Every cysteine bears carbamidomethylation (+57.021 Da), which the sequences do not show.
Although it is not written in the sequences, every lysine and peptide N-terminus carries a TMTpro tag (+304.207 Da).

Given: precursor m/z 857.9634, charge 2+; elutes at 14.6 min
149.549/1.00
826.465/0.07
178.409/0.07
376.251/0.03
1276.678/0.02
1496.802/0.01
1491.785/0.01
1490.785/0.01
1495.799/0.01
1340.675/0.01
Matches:
1. APEDTVAEM[+15.9949]K, probability 60%
2. other, probability 40%
Peak annotations: b1 at 376.251

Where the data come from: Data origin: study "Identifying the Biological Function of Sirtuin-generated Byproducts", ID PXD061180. Origin (species): Homo sapiens. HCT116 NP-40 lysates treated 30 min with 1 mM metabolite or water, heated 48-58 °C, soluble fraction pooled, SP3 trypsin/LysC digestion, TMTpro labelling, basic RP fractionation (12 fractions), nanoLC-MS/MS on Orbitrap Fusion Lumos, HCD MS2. Conditions of this sample: strain: HCT116; material: cell lysate; extract: soluble fraction after 48-58 °C heat gradient; multiplexed treatments: water control, O-acetyl-ADP-ribose, ADP-ribose, nicotinamide, NAD, AMP (1 mM each). Digestion: trypsin. The fragmentation method was HCD, and the measurements were made on Orbitrap Fusion Lumos.